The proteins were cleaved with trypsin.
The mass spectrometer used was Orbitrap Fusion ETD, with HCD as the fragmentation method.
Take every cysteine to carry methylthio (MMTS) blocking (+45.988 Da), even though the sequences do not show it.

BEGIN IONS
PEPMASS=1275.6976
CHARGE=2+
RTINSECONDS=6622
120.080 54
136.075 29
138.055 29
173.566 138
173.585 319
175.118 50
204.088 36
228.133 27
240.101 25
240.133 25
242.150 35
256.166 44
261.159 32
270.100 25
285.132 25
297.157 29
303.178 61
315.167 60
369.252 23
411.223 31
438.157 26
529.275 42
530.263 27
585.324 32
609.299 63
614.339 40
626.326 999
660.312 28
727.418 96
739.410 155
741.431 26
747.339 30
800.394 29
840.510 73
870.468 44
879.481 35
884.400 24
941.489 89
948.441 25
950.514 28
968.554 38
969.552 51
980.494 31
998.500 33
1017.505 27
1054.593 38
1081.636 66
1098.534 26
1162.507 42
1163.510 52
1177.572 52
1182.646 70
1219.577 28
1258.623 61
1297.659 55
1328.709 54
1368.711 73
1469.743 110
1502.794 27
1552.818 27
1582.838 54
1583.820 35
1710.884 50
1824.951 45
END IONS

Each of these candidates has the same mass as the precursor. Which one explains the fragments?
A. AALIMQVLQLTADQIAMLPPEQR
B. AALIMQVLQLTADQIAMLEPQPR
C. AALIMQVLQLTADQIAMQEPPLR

AALIMQVLQLTADQIAMLPPEQR, choice A.

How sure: 99%
Peak assignments: 175.118: y1, 228.133: int QV, 242.150: int LQ, 256.166: b3, 303.178: y2, 369.252: b4, 529.275: y4, 609.299: y5-NH3, 626.326: y5, 727.418: b7, 739.410: y6, 840.510: b8, 941.489: y8, 968.554: b9, 1081.636: b10, 1182.646: y10, 1297.659: y11, 1368.711: y12, 1469.743: y13, 1582.838: y14, 1710.884: y15